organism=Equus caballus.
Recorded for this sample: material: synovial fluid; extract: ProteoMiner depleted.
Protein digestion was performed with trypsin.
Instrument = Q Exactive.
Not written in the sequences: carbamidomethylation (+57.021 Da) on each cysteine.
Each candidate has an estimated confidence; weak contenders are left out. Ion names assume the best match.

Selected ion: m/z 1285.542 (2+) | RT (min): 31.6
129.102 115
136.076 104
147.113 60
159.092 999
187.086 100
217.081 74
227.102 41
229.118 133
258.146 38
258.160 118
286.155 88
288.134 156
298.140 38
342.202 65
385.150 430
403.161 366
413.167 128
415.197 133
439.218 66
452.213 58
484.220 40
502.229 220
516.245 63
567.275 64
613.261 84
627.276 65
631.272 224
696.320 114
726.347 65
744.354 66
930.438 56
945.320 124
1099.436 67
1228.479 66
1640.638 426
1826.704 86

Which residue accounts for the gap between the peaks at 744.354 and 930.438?
Taking the difference yields 186.084, in agreement with tryptophan (W), residue mass 186.079.

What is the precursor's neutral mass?
2569.069 Da, where the mass equals 2 times (m/z − 1.00728).

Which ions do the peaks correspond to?
ion	m/z
y1-H2O	129.102
imm(Y)	136.076
y1	147.113
imm(W)	159.092
b2	217.081
internal PE	227.102
internal VE	229.118
y2-H2O	258.146
internal WV-CO	258.160
internal WV	286.155
internal TW	288.134
internal PEA	298.140
internal VEL	342.202
b3-H2O	385.150
b3	403.161
internal PEAD	413.167
internal WVE	415.197
y3	439.218
b4-H2O	484.220
b4	502.229
internal TWVE	516.245
y4	567.275
b5-H2O	613.261
b5	631.272
y5	696.320
b6-H2O	726.347
b6	744.354
b7	930.438
y8	1099.436
y9	1228.479
y13	1640.638
y14	1826.704

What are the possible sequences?
DTWVELWPEADECQDEQYEK
Posterior probability: 99%

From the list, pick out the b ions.
b2, b3, b4, b5, b6 and b7.

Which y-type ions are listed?
y1, y3, y4, y5, y8, y9, y13 and y14.